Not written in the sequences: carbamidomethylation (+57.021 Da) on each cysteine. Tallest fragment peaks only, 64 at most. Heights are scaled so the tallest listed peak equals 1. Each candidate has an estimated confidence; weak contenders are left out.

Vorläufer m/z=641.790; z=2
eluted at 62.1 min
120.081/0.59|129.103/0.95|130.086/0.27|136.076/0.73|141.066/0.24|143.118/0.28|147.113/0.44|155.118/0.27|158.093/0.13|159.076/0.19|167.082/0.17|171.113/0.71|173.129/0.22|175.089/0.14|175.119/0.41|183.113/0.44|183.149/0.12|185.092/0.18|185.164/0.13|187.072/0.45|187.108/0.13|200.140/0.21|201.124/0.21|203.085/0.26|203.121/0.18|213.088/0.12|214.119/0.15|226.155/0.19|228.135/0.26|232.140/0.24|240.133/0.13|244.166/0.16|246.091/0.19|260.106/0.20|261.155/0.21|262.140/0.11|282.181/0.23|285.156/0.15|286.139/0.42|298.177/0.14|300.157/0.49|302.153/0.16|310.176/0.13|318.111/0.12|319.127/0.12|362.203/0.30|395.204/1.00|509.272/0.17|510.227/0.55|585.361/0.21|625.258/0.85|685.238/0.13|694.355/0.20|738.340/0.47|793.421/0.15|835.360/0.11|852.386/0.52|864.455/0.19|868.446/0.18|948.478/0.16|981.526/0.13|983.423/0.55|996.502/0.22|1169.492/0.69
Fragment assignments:
| m/z | ion |
|---|---|
| 175.119 | y1 +R |
| 232.140 | y2 +G |
| 395.204 | y3 +Y |
| 510.227 | y4 +D |
| 625.258 | y5 +D |
| 738.340 | y6 +I |
| 852.386 | y7 +N |
| 983.423 | y8 +M |
| 1169.492 | y10 +GE |
| 171.113 | b2 +IG |
| 300.157 | b3 +E |
| 158.093 | y1-NH3 |
| 835.360 | y7-NH3 |
| 143.118 | a2 |
| 159.076 | int GE-CO |
| 187.072 | int GE |
| 200.140 | int NI-CO |
| 228.135 | int NI |
| 246.091 | int MN |
| 318.111 | int GEM |
| 136.076 | immonium Y |
Top candidate: IGEMNIDDYGR (0.99)
Monoisotopic mass: 1281.5660 Da | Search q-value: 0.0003

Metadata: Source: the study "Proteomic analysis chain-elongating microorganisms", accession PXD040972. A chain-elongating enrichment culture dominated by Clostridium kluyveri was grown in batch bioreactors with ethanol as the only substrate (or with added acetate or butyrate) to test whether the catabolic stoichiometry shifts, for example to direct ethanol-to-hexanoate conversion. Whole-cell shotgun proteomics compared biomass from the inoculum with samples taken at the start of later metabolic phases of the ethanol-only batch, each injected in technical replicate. Conditions of this sample: organism: Clostridium kluyveri-dominated enrichment culture; material: cell pellet; medium: mineral medium. Proteins were cut into peptides with trypsin. MS instrument: Q Exactive | fragmentation: HCD.